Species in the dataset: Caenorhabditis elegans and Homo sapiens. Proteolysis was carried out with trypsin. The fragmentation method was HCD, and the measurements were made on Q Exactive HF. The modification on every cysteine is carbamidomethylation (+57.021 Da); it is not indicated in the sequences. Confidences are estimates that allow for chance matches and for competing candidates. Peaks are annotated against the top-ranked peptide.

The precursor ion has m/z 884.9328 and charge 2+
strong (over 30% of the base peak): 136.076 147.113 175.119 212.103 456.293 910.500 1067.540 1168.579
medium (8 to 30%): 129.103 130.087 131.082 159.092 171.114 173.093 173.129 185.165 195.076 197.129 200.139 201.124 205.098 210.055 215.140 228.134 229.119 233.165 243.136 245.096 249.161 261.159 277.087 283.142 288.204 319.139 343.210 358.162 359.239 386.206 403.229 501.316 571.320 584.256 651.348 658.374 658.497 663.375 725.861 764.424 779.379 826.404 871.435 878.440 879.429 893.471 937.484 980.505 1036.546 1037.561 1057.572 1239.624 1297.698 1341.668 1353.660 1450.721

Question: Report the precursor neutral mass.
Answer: 1767.851 Da = 2 × (m/z − 1.00728).

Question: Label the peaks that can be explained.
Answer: 175.119 y1 +R | 288.204 y2 +L | 359.239 y3 +A | 651.348 y5 +YE | 764.424 y6 +I | 893.471 y7 +E | 980.505 y8 +S | 1067.540 y9 +S | 1168.579 y10 +T | 1239.624 y11 +A | 1353.660 y12 +N | 1450.721 y13 +P | 725.861 y13++ | 205.098 b2 +FG | 319.139 b3 +N | 584.256 b6-NH3 | 283.142 internal-PNA | 136.076 immonium Y

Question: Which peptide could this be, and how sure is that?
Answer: FGNPNATSSEIYEALR, very strong, 99%

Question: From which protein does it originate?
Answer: p-GlycoProtein related (pgp-8, G5EG03, Caenorhabditis elegans), residues 478 to 493.

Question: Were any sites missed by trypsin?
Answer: Count: 0.

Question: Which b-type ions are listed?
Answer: b2 and b3.